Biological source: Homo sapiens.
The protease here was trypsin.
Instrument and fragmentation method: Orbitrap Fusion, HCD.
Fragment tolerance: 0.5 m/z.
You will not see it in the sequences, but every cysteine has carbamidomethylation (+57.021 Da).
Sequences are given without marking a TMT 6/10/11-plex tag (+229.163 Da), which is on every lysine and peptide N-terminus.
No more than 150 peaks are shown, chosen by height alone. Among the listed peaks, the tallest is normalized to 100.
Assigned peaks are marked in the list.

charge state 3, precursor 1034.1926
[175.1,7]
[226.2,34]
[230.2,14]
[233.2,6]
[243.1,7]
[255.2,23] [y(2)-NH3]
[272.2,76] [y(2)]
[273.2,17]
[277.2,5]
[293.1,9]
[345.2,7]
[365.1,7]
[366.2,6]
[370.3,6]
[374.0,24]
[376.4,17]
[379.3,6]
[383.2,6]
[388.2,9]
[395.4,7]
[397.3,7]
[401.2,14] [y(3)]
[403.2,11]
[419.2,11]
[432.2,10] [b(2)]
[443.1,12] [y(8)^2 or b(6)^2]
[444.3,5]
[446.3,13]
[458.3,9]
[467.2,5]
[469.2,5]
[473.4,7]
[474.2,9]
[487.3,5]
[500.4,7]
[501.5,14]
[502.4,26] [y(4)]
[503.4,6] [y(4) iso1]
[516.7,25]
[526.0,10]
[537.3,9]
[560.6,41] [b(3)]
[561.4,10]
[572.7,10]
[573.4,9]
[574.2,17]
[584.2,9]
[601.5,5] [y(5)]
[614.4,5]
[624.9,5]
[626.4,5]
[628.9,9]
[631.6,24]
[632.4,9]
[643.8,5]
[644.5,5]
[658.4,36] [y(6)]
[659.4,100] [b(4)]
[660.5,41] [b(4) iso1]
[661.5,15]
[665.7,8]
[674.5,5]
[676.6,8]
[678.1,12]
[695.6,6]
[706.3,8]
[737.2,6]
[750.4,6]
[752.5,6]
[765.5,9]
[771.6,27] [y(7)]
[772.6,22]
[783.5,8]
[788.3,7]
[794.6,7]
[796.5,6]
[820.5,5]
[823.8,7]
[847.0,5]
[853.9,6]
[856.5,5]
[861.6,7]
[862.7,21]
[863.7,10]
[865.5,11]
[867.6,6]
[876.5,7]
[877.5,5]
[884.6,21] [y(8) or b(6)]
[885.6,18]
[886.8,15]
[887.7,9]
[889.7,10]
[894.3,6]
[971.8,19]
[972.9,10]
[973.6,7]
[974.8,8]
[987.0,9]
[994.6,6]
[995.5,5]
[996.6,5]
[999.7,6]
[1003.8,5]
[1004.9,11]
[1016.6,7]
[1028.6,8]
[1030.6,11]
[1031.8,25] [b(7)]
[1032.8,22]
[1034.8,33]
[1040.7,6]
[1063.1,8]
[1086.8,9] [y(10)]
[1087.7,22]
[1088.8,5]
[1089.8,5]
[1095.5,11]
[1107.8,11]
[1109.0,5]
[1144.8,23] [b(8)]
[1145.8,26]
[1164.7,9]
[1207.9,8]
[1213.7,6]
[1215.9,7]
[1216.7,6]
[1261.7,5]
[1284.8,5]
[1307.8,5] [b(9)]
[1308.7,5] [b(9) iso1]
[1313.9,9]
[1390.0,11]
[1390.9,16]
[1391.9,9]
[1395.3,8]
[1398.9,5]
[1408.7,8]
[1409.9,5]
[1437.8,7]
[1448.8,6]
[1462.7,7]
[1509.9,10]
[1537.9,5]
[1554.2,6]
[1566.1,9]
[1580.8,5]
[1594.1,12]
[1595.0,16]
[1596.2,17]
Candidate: TTQVPQFLYEAGFSSEDSIIGVTEPR (almost certain)
Molecular formula: C136[13C]4H215N32[15N]O46 | Precursor mass error: -1.4 ppm | Explained intensity: 29% | Species: Homo sapiens | Observed mass: 3099.556 Da